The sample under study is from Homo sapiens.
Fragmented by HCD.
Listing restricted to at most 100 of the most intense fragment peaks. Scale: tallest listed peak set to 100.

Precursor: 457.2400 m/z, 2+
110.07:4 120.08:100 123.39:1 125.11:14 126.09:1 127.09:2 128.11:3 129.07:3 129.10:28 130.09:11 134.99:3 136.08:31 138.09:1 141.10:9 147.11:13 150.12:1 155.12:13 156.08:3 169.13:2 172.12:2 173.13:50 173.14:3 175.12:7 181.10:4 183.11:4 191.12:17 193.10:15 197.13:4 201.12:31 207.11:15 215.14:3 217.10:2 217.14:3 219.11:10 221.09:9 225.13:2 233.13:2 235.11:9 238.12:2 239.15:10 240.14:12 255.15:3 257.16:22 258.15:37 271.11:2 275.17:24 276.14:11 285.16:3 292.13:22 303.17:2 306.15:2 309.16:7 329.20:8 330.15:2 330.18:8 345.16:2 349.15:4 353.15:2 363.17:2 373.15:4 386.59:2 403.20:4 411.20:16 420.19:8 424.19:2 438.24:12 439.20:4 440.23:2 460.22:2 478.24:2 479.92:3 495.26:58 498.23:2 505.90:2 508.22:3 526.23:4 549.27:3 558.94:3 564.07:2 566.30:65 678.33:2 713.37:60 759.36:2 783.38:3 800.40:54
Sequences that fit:
#1 LSFAGYQK (probable, 90%)
PTMs: none
Theoretical neutral mass: 912.4705 Da
Cleavages seen: 7 of 7
Taxon: Homo sapiens
Neutral mass: 912.465 Da
Order not shown by the fragments: none
Ion assignments: 120.08: Imm-F | 129.07: int. AG | 129.10: y1-H2O | 130.09: y1-NH3 | 136.08: Imm-Y | 147.11: y1 | 173.13: a2 | 183.11: b2-H2O | 191.12: int. FA-CO | 193.10: int. GY-CO | 201.12: b2 | 207.11: int. SF-CO | 217.10: int. SF-H2O | 219.11: int. FA | 221.09: int. GY | 235.11: int. SF | 257.16: y2-H2O | 258.15: y2-NH3 | 275.17: y2 | 276.14: int. FAG | 292.13: int. YQ | 306.15: int. SFA | 330.18: b3-H2O | 349.15: int. GYQ | 363.17: int. SFAG | 420.19: int. AGYQ | 438.24: y3 | 439.20: int. FAGY | 478.24: y4-NH3 | 495.26: y4 | 549.27: y5-NH3 | 566.30: y5 | 713.37: y6 | 783.38: y7-NH3 | 800.40: y7